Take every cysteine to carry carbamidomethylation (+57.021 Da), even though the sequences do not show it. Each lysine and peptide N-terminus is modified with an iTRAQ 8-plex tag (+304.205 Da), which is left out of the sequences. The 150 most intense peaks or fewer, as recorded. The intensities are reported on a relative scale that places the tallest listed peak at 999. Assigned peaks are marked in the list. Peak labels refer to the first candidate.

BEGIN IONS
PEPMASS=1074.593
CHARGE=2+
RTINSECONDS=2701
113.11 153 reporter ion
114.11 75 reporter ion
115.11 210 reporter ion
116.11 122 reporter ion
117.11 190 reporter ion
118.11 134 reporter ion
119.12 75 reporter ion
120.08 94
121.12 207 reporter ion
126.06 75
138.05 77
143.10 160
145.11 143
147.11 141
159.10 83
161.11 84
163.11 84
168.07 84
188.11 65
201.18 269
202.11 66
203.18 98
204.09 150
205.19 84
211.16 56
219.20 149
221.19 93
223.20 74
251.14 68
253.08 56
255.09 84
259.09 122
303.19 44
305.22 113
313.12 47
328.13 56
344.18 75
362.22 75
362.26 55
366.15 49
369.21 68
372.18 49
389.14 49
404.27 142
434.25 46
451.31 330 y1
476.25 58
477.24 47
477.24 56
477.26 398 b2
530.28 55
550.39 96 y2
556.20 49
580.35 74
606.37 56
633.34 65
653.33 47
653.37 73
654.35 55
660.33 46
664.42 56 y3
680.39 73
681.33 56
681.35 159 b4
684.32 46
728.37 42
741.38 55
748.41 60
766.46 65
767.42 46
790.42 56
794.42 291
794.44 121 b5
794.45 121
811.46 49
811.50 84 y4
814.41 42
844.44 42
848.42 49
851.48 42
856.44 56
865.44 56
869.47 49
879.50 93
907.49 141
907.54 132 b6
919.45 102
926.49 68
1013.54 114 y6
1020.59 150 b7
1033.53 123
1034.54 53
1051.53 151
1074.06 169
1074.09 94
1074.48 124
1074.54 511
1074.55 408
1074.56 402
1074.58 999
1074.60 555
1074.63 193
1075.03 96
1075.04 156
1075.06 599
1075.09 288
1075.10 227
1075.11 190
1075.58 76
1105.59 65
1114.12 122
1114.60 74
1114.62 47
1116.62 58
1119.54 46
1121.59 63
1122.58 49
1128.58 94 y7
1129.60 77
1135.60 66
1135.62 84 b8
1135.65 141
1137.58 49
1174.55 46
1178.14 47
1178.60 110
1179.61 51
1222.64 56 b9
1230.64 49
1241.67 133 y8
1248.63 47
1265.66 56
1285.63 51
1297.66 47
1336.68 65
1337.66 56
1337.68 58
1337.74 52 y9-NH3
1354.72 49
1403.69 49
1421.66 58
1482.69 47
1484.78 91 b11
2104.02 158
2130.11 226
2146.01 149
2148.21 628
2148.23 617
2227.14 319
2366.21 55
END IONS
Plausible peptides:
  GN[Deamidated]GFLLLDSDFNVK [98%]
Theoretical neutral mass: 2147.1724 Da
Explained intensity: 18%
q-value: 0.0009
Precursor neutral mass: 2147.171 Da

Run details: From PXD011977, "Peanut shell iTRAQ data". Derived from Arachis hypogaea. Sample conditions: run type: fraction series; material: shell; extract: high-pH reversed-phase peptide fraction; itraq channels: mixed treatment conditions. Cleavage enzyme: trypsin. Which instrument? TripleTOF 5600.